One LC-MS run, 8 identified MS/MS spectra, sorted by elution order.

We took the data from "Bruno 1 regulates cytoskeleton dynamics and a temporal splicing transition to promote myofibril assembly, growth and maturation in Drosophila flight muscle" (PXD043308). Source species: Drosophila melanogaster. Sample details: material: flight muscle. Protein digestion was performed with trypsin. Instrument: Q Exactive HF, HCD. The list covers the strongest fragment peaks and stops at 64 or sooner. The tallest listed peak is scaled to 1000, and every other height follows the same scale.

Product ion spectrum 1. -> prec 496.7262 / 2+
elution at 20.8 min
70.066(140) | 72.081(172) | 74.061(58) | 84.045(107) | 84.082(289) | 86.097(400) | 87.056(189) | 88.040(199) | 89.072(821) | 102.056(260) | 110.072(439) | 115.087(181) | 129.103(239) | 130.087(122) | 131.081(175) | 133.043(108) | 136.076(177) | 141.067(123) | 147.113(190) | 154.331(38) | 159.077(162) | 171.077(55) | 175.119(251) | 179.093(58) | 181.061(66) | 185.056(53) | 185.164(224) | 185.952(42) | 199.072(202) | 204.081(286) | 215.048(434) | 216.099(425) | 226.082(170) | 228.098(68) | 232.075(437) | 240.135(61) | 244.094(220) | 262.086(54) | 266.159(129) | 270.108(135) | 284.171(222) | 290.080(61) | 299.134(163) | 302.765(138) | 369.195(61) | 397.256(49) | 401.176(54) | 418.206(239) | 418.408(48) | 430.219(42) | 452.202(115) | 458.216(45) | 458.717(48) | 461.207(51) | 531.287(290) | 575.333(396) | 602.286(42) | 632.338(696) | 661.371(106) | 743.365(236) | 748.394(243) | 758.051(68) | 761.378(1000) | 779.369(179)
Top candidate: AC[Carbamidomethyl]ETLNER
Confidence: 99%
Monoisotopic mass: 991.4393 Da; Measured neutral mass: 991.438 Da
Fragment annotation:
70.066(140) none | 72.081(172) none | 74.061(58) imm. T | 84.045(107) imm. E-H2O | 84.082(289) none | 86.097(400) imm. L/I | 87.056(189) imm. N | 88.040(199) none | 89.072(821) none | 102.056(260) imm. E | 110.072(439) none | 115.087(181) none | 129.103(239) none | 130.087(122) none | 131.081(175) none | 133.043(108) imm. C(cam) | 136.076(177) none | 141.067(123) none | 147.113(190) none | 154.331(38) none | 159.077(162) none | 171.077(55) none | 175.119(251) y1 | 179.093(58) none | 181.061(66) none | 185.056(53) none | 185.164(224) none | 185.952(42) none | 199.072(202) none | 204.081(286) a2 | 215.048(434) none | 216.099(425) none | 226.082(170) none | 228.098(68) none | 232.075(437) b2 | 240.135(61) none | 244.094(220) none | 262.086(54) none | 266.159(129) none | 270.108(135) none | 284.171(222) none | 290.080(61) none | 299.134(163) none | 302.765(138) none | 369.195(61) none | 397.256(49) none | 401.176(54) y3-NH3 | 418.206(239) y3 | 418.408(48) none | 430.219(42) none | 452.202(115) y7-H2O(2+) | 458.216(45) none | 458.717(48) none | 461.207(51) y7(2+) | 531.287(290) y4 | 575.333(396) none | 602.286(42) none | 632.338(696) y5 | 661.371(106) none | 743.365(236) y6-H2O | 748.394(243) none | 758.051(68) none | 761.378(1000) y6 | 779.369(179) none

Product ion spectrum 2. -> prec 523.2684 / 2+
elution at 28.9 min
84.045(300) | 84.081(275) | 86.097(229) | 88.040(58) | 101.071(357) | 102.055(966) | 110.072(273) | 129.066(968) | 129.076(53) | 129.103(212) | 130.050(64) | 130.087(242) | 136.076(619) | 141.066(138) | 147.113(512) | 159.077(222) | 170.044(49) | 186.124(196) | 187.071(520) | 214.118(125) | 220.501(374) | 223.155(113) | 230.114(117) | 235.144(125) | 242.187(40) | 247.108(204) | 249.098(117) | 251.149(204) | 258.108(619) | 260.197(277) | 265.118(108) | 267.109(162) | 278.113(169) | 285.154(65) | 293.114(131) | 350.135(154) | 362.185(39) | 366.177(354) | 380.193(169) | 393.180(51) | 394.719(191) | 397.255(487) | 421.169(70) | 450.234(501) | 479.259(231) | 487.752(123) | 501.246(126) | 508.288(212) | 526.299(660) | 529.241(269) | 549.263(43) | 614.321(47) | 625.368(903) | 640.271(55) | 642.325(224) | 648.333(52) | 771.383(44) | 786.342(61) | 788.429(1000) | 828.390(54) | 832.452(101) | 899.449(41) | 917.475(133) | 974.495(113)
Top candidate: AGEYVEHIK
Confidence: 99%
Monoisotopic mass: 1044.5240 Da; Measured neutral mass: 1044.522 Da
Fragment annotation:
84.045(300) imm. E-H2O | 84.081(275) imm. K-NH3 | 86.097(229) imm. L/I | 88.040(58) none | 101.071(357) a2 | 102.055(966) imm. E | 110.072(273) imm. H | 129.066(968) b2 | 129.076(53) none | 129.103(212) y1-H2O | 130.050(64) none | 130.087(242) y1-NH3 | 136.076(619) imm. Y | 141.066(138) none | 147.113(512) y1 | 159.077(222) int. GE-CO | 170.044(49) none | 186.124(196) none | 187.071(520) int. GE | 214.118(125) none | 220.501(374) none | 223.155(113) int. HI-CO | 230.114(117) a3 | 235.144(125) none | 242.187(40) y2-H2O | 247.108(204) none | 249.098(117) int. EH-H2O | 251.149(204) int. HI | 258.108(619) b3 | 260.197(277) y2 | 265.118(108) int. EY-CO | 267.109(162) int. EH | 278.113(169) none | 285.154(65) none | 293.114(131) int. EY | 350.135(154) int. GEY | 362.185(39) int. EHI-H2O | 366.177(354) int. VEH | 380.193(169) int. EHI | 393.180(51) a4 | 394.719(191) y6(2+) | 397.255(487) y3 | 421.169(70) b4 | 450.234(501) y7-H2O(2+) | 479.259(231) int. VEHI | 487.752(123) y8(2+) | 501.246(126) none | 508.288(212) y4-H2O | 526.299(660) y4 | 529.241(269) int. YVEH | 549.263(43) none | 614.321(47) none | 625.368(903) y5 | 640.271(55) none | 642.325(224) none | 648.333(52) none | 771.383(44) none | 786.342(61) b7 | 788.429(1000) y6 | 828.390(54) none | 832.452(101) none | 899.449(41) none | 917.475(133) y7 | 974.495(113) y8

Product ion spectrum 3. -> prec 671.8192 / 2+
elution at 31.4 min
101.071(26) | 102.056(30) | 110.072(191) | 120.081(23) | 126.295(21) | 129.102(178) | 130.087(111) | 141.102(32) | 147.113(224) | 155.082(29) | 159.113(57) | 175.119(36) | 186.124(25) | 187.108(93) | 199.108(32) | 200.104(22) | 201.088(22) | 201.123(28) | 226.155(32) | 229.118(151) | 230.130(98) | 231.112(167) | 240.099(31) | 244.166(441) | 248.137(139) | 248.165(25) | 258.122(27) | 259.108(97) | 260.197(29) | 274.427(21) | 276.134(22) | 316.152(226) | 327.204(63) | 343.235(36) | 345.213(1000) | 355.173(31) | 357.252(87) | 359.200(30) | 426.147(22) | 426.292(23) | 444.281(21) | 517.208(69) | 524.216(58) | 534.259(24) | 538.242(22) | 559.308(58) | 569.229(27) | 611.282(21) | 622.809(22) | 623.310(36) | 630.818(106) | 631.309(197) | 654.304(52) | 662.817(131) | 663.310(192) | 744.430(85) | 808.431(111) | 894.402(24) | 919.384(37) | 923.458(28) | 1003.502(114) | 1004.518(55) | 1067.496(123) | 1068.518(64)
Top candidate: QFGSDGKTDM[Oxidation]LK
Confidence: 99%
Monoisotopic mass: 1341.6235 Da; Measured neutral mass: 1341.624 Da
Fragment annotation:
101.071(26) a1 | 102.056(30) none | 110.072(191) none | 120.081(23) imm. F | 126.295(21) none | 129.102(178) y1-H2O | 130.087(111) y1-NH3 | 141.102(32) none | 147.113(224) y1 | 155.082(29) none | 159.113(57) none | 175.119(36) none | 186.124(25) none | 187.108(93) none | 199.108(32) none | 200.104(22) none | 201.088(22) none | 201.123(28) none | 226.155(32) none | 229.118(151) none | 230.130(98) none | 231.112(167) none | 240.099(31) none | 244.166(441) none | 248.137(139) a2 | 248.165(25) none | 258.122(27) b2-H2O | 259.108(97) b2-NH3 | 260.197(29) y2 | 274.427(21) none | 276.134(22) b2 | 316.152(226) none | 327.204(63) none | 343.235(36) y3-CH4SO | 345.213(1000) none | 355.173(31) none | 357.252(87) none | 359.200(30) none | 426.147(22) none | 426.292(23) none | 444.281(21) none | 517.208(69) b5-H2O | 524.216(58) none | 534.259(24) y10(2+) | 538.242(22) none | 559.308(58) y5-CH4SO | 569.229(27) none | 611.282(21) none | 622.809(22) none | 623.310(36) y5 | 630.818(106) none | 631.309(197) none | 654.304(52) none | 662.817(131) p-H2O(2+) | 663.310(192) p-NH3(2+) | 744.430(85) y7-CH4SO | 808.431(111) y7 | 894.402(24) none | 919.384(37) b9-NH3 | 923.458(28) y8 | 1003.502(114) none | 1004.518(55) none | 1067.496(123) y10 | 1068.518(64) none

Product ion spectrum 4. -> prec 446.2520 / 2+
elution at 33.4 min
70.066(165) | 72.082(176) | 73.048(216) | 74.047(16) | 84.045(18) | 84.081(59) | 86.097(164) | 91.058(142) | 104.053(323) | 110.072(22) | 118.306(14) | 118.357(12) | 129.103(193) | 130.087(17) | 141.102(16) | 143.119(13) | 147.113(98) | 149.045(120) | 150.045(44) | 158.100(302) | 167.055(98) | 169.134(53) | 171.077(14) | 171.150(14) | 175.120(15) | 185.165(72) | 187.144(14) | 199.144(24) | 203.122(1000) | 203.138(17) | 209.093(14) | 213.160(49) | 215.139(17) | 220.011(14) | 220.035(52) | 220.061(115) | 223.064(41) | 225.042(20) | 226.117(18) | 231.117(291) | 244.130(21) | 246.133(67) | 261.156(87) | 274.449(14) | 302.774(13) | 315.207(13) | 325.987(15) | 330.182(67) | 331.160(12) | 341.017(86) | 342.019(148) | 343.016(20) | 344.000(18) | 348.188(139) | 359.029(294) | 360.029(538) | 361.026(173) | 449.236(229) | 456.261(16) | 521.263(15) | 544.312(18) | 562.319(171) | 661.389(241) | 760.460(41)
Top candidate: MVVLTSNK
Confidence: 99%
Monoisotopic mass: 890.4895 Da; Measured neutral mass: 890.489 Da
Fragment annotation:
70.066(165) none | 72.082(176) imm. V | 73.048(216) none | 74.047(16) none | 84.045(18) none | 84.081(59) imm. K-NH3 | 86.097(164) imm. L/I | 91.058(142) none | 104.053(323) imm. M | 110.072(22) none | 118.306(14) none | 118.357(12) none | 129.103(193) y1-H2O | 130.087(17) y1-NH3 | 141.102(16) none | 143.119(13) none | 147.113(98) y1 | 149.045(120) none | 150.045(44) none | 158.100(302) none | 167.055(98) none | 169.134(53) none | 171.077(14) none | 171.150(14) int. VV-CO | 175.120(15) none | 185.165(72) int. VL-CO | 187.144(14) int. LT-CO | 199.144(24) int. VV | 203.122(1000) a2 | 203.138(17) none | 209.093(14) none | 213.160(49) int. VL | 215.139(17) int. LT | 220.011(14) none | 220.035(52) none | 220.061(115) none | 223.064(41) none | 225.042(20) none | 226.117(18) none | 231.117(291) b2 | 244.130(21) y2-NH3 | 246.133(67) none | 261.156(87) y2 | 274.449(14) none | 302.774(13) none | 315.207(13) none | 325.987(15) none | 330.182(67) b3 | 331.160(12) y3-NH3 | 341.017(86) none | 342.019(148) none | 343.016(20) none | 344.000(18) none | 348.188(139) y3 | 359.029(294) none | 360.029(538) none | 361.026(173) none | 449.236(229) y4 | 456.261(16) none | 521.263(15) none | 544.312(18) b5 | 562.319(171) y5 | 661.389(241) y6 | 760.460(41) y7

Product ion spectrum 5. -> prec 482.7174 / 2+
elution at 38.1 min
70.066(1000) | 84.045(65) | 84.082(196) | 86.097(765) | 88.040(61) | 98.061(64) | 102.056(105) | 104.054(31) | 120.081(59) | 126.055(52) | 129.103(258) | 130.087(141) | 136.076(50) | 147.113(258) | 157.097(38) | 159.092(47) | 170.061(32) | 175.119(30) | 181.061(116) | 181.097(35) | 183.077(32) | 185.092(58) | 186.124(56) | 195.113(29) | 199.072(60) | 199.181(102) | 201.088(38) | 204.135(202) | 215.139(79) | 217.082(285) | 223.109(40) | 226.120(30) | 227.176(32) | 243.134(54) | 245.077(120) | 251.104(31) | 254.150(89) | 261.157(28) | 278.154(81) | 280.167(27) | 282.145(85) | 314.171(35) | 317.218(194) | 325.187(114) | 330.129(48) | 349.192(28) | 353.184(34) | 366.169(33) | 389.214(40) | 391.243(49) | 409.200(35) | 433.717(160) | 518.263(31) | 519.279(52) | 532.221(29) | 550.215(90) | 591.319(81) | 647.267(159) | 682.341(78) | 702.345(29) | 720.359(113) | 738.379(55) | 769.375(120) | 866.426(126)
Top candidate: DEEAELMK
Confidence: 99%
Monoisotopic mass: 963.4219 Da; Measured neutral mass: 963.420 Da
Fragment annotation:
70.066(1000) none | 84.045(65) imm. E-H2O | 84.082(196) imm. K-NH3 | 86.097(765) imm. L/I | 88.040(61) a1 | 98.061(64) none | 102.056(105) imm. E | 104.054(31) imm. M | 120.081(59) none | 126.055(52) none | 129.103(258) y1-H2O | 130.087(141) y1-NH3 | 136.076(50) none | 147.113(258) y1 | 157.097(38) none | 159.092(47) none | 170.061(32) none | 175.119(30) none | 181.061(116) none | 181.097(35) none | 183.077(32) none | 185.092(58) none | 186.124(56) none | 195.113(29) none | 199.072(60) none | 199.181(102) none | 201.088(38) none | 204.135(202) none | 215.139(79) none | 217.082(285) a2 | 223.109(40) none | 226.120(30) none | 227.176(32) none | 243.134(54) none | 245.077(120) b2 | 251.104(31) none | 254.150(89) none | 261.157(28) none | 278.154(81) y2 | 280.167(27) none | 282.145(85) none | 314.171(35) int. AEL | 317.218(194) none | 325.187(114) none | 330.129(48) int. EEA | 349.192(28) none | 353.184(34) none | 366.169(33) none | 389.214(40) none | 391.243(49) y3 | 409.200(35) none | 433.717(160) none | 518.263(31) none | 519.279(52) none | 532.221(29) none | 550.215(90) none | 591.319(81) y5 | 647.267(159) none | 682.341(78) none | 702.345(29) y6-H2O | 720.359(113) y6 | 738.379(55) none | 769.375(120) none | 866.426(126) none

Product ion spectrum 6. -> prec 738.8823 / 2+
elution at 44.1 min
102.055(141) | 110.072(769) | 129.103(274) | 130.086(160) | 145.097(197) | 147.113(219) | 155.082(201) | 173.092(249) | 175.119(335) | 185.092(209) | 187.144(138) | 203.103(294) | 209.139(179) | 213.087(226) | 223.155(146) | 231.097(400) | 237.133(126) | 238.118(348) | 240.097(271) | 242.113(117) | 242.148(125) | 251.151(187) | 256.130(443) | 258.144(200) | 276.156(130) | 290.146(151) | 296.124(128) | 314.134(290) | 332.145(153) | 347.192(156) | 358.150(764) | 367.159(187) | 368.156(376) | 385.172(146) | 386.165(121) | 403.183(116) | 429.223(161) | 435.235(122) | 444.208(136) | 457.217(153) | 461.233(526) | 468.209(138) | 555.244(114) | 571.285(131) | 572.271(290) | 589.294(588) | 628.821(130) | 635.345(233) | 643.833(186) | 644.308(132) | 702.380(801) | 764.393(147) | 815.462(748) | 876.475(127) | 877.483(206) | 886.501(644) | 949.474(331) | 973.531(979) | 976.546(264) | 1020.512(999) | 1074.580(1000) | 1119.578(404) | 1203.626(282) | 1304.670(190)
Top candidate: ATTETSALLQNAEK
Confidence: 99%
Monoisotopic mass: 1475.7468 Da; Measured neutral mass: 1475.750 Da
Fragment annotation:
102.055(141) imm. E | 110.072(769) none | 129.103(274) y1-H2O | 130.086(160) y1-NH3 | 145.097(197) a2 | 147.113(219) y1 | 155.082(201) b2-H2O | 173.092(249) b2 | 175.119(335) none | 185.092(209) int. TT-H2O | 187.144(138) none | 203.103(294) int. TT | 209.139(179) none | 213.087(226) int. TE-H2O | 223.155(146) none | 231.097(400) int. TE | 237.133(126) none | 238.118(348) none | 240.097(271) none | 242.113(117) none | 242.148(125) int. LQ | 251.151(187) none | 256.130(443) b3-H2O | 258.144(200) y2-H2O | 276.156(130) y2 | 290.146(151) none | 296.124(128) none | 314.134(290) int. TTE-H2O | 332.145(153) int. TTE | 347.192(156) y3 | 358.150(764) none | 367.159(187) none | 368.156(376) none | 385.172(146) b4-H2O | 386.165(121) none | 403.183(116) b4 | 429.223(161) none | 435.235(122) none | 444.208(136) y4-NH3 | 457.217(153) none | 461.233(526) y4 | 468.209(138) none | 555.244(114) none | 571.285(131) y5-H2O | 572.271(290) y5-NH3 | 589.294(588) y5 | 628.821(130) none | 635.345(233) none | 643.833(186) y12-H2O(2+) | 644.308(132) none | 702.380(801) y6 | 764.393(147) none | 815.462(748) y7 | 876.475(127) none | 877.483(206) none | 886.501(644) y8 | 949.474(331) none | 973.531(979) y9 | 976.546(264) none | 1020.512(999) none | 1074.580(1000) y10 | 1119.578(404) none | 1203.626(282) y11 | 1304.670(190) y12

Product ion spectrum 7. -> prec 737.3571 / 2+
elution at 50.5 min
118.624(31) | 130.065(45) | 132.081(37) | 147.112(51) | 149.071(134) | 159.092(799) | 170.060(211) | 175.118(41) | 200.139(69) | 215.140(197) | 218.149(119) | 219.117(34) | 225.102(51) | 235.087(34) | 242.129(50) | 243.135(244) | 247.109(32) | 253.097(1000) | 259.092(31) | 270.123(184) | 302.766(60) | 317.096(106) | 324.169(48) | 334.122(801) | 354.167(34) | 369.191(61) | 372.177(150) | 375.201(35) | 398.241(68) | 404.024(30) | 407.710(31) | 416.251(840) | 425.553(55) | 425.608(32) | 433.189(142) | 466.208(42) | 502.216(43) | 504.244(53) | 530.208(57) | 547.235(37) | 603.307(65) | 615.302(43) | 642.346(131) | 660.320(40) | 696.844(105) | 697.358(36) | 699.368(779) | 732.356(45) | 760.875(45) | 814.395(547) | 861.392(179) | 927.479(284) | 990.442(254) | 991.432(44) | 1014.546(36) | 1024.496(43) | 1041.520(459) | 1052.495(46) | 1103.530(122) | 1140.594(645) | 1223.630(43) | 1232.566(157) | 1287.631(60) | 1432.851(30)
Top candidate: WM[Oxidation]VNIDGPEPTAK
Confidence: 99%
Monoisotopic mass: 1472.6970 Da; Measured neutral mass: 1472.700 Da
Fragment annotation:
118.624(31) none | 130.065(45) none | 132.081(37) none | 147.112(51) y1 | 149.071(134) none | 159.092(799) imm. W | 170.060(211) none | 175.118(41) none | 200.139(69) y2-H2O | 215.140(197) none | 218.149(119) y2 | 219.117(34) none | 225.102(51) none | 235.087(34) none | 242.129(50) none | 243.135(244) none | 247.109(32) none | 253.097(1000) none | 259.092(31) none | 270.123(184) b2-CH4SO | 302.766(60) none | 317.096(106) none | 324.169(48) none | 334.122(801) b2 | 354.167(34) none | 369.191(61) b3-CH4SO | 372.177(150) none | 375.201(35) none | 398.241(68) y4-H2O | 404.024(30) none | 407.710(31) none | 416.251(840) y4 | 425.553(55) none | 425.608(32) none | 433.189(142) b3 | 466.208(42) none | 502.216(43) none | 504.244(53) none | 530.208(57) b4-NH3 | 547.235(37) b4 | 603.307(65) none | 615.302(43) none | 642.346(131) y6 | 660.320(40) b5 | 696.844(105) none | 697.358(36) none | 699.368(779) y7 | 732.356(45) none | 760.875(45) none | 814.395(547) y8 | 861.392(179) none | 927.479(284) y9 | 990.442(254) none | 991.432(44) none | 1014.546(36) none | 1024.496(43) y10-NH3 | 1041.520(459) y10 | 1052.495(46) none | 1103.530(122) none | 1140.594(645) y11 | 1223.630(43) y12-CH4SO | 1232.566(157) none | 1287.631(60) y12 | 1432.851(30) none
Probably co-isolated: IEELEEEVEAER (2+), giving y1 175.118, b2 243.135, b3 372.177, y3 375.201, y4 504.244, y5 603.307, y6 732.356, y7 861.392, y8 990.442, y10 1232.566

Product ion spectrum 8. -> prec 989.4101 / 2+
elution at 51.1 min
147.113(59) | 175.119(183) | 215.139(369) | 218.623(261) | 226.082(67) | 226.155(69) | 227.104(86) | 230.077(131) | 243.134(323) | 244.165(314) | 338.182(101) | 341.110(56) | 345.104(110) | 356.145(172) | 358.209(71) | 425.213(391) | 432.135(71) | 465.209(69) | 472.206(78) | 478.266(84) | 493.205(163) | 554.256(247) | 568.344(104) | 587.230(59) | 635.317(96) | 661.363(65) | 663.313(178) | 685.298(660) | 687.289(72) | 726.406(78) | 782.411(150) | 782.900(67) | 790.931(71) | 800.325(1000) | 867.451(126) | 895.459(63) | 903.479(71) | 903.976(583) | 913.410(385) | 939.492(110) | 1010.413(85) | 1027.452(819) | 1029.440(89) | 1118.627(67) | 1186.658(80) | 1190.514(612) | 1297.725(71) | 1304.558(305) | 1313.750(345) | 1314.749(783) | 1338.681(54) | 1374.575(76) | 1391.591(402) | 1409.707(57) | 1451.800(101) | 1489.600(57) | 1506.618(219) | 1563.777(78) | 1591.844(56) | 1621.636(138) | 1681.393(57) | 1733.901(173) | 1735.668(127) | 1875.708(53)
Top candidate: LENDDSNYNIDMESYR
Confidence: 99%
Monoisotopic mass: 1976.8058 Da; Measured neutral mass: 1976.806 Da
Fragment annotation:
147.113(59) none | 175.119(183) y1 | 215.139(369) a2 | 218.623(261) none | 226.082(67) none | 226.155(69) none | 227.104(86) none | 230.077(131) int. ND | 243.134(323) b2 | 244.165(314) none | 338.182(101) y2 | 341.110(56) none | 345.104(110) int. NDD | 356.145(172) none | 358.209(71) none | 425.213(391) y3 | 432.135(71) int. NDDS | 465.209(69) none | 472.206(78) b4 | 478.266(84) none | 493.205(163) none | 554.256(247) y4 | 568.344(104) none | 587.230(59) b5 | 635.317(96) none | 661.363(65) none | 663.313(178) none | 685.298(660) y5 | 687.289(72) y11-H2O(2+) | 726.406(78) none | 782.411(150) none | 782.900(67) none | 790.931(71) none | 800.325(1000) y6 | 867.451(126) none | 895.459(63) none | 903.479(71) none | 903.976(583) none | 913.410(385) y7 | 939.492(110) none | 1010.413(85) none | 1027.452(819) y8 | 1029.440(89) none | 1118.627(67) none | 1186.658(80) none | 1190.514(612) y9 | 1297.725(71) none | 1304.558(305) y10 | 1313.750(345) none | 1314.749(783) none | 1338.681(54) none | 1374.575(76) y11-NH3 | 1391.591(402) y11 | 1409.707(57) none | 1451.800(101) none | 1489.600(57) y12-NH3 | 1506.618(219) y12 | 1563.777(78) none | 1591.844(56) none | 1621.636(138) y13 | 1681.393(57) none | 1733.901(173) none | 1735.668(127) none | 1875.708(53) none